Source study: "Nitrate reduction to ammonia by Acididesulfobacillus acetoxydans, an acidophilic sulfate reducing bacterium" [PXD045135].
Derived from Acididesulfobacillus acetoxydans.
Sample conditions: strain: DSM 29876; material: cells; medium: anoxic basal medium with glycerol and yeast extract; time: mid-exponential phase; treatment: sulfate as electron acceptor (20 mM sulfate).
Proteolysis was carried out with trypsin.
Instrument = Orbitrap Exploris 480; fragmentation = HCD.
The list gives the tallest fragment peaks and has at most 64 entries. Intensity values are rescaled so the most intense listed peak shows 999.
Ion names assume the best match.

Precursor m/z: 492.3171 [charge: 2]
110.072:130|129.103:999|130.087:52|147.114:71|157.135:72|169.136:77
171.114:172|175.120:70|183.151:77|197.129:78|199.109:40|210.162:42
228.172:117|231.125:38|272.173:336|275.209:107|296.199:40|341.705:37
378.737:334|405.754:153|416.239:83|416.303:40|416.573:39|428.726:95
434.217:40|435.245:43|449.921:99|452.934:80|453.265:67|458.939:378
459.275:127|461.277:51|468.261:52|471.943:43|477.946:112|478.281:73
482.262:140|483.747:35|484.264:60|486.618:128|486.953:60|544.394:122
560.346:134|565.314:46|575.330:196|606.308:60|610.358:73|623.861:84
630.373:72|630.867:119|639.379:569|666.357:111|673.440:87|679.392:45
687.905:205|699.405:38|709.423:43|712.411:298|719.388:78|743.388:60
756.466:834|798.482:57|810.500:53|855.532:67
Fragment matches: 147.11 [y1+], 275.21 [y2+], 461.28 [y4+], 560.35 [y5+], 756.47 [y7+], 378.74 [y7++], 855.53 [y8+], 228.17 [b2+], 709.42 [b7+], 129.10 [y1-H2O+], 130.09 [y1-NH3+], 210.16 [b2-H2O+], 296.20 [VPV internal], 482.26 [PVVAD internal], 610.36 [PVVADK internal]
Best match: KVPVVADKK
Reliability: confident
Modified residues: none; Formula: C45H82N12O12; Monoisotopic mass: 982.6175 Da; Matched intensity: 37%; Bond coverage: 6 of 8; Protein: CBS domain protein (DEACI_0293, A0A8S0XUR8); Residues: 119-127; Taxon: Acididesulfobacillus acetoxydans; Precursor neutral mass: 982.620 Da; Order not fixed by the main ion series: P3-V4, A6-D7
Further peaks fit a co-eluting peptide: TPPRVDHEKIRK, charge 3, m/z 492.62; its peaks: 199.11 [b2+], 416.30 [y3+], 544.39 [y4+], 666.36 [b6+], 673.44 [y5+], 810.50 [y6+]